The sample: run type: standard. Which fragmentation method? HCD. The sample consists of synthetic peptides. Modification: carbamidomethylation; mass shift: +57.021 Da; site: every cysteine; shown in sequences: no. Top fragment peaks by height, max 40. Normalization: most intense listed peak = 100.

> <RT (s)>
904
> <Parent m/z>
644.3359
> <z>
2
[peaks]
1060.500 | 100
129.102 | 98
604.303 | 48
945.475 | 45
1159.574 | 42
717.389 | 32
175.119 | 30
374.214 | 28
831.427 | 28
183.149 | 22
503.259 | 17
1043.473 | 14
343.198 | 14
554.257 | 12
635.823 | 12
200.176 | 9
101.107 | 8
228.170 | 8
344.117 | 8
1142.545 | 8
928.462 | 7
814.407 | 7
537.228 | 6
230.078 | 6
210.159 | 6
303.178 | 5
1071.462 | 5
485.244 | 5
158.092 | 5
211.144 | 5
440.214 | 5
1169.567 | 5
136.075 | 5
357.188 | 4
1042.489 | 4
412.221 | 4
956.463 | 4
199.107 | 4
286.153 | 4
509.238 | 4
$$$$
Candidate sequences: {"KVDNNLTEAQR": "firm"}
Modified residues: none | Formula: C52H90N18O20 | Monoisotopic mass: 1286.6579 Da | Cleavages seen: 10 of 10
Peak assignments: 101.107 (a1+); 158.092 (y1-NH3+); 175.119 (y1+); 200.176 (a2+); 210.159 (b2-H2O+); 211.144 (b2-NH3+); 228.170 (b2+); 230.078 (int(DN)); 286.153 (y2-NH3+); 303.178 (y2+); 343.198 (b3+); 344.117 (int(DNN)); 357.188 (y3-NH3+); 374.214 (y3+); 440.214 (b4-NH3+); 485.244 (y4-H2O+); 503.259 (y4+); 554.257 (b5-NH3+); 604.303 (y5+); 635.823 (prec-NH3++); 717.389 (y6+); 814.407 (y7-NH3+); 831.427 (y7+); 945.475 (y8+); 1042.489 (y9-H2O+); 1043.473 (y9-NH3+); 1060.500 (y9+); 1142.545 (y10-NH3+); 1159.574 (y10+)